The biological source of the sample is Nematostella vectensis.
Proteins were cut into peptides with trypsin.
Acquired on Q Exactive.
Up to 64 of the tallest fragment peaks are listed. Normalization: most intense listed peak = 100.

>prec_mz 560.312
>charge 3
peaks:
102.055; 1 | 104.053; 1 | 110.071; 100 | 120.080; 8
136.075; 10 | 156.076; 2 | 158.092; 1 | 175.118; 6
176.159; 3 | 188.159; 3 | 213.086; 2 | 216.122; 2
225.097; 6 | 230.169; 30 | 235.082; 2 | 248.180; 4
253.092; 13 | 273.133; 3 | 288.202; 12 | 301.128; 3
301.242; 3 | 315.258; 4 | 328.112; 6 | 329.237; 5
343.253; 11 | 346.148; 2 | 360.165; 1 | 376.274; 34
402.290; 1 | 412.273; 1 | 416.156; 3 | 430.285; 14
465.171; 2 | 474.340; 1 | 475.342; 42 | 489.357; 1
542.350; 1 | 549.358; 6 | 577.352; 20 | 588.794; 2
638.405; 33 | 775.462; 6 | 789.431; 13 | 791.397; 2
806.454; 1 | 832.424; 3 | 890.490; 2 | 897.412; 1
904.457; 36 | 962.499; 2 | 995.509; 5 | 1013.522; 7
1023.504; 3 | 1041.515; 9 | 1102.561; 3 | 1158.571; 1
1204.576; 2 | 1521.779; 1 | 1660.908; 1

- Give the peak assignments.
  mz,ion
110.071,immonium H
120.080,immonium F
136.075,immonium Y
213.086,PD internal
225.097,DH-CO internal
230.169,cleaved tag
253.092,DH internal
273.133,HY-CO internal
301.128,HY internal
315.258,a1
328.112,PDD internal
343.253,b1
376.274,y1
402.290,a2
412.273,b2-H2O
416.156,DHY internal
430.285,b2
465.171,PDDH internal
475.342,y2
549.358,a3
577.352,b3
638.405,y3
775.462,y4
789.431,b5
890.490,y5
904.457,b6
1013.522,a7
1023.504,b7-H2O
1041.515,b7
1102.561,y7
1204.576,b8

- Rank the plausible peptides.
  1. [TMT6plex]-LSFPDDHYVK[TMT6plex]: 99%

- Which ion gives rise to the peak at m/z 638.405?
  The signal at m/z 638.405 corresponds to y3, namely the last 3 residues (YVK), charge 1+.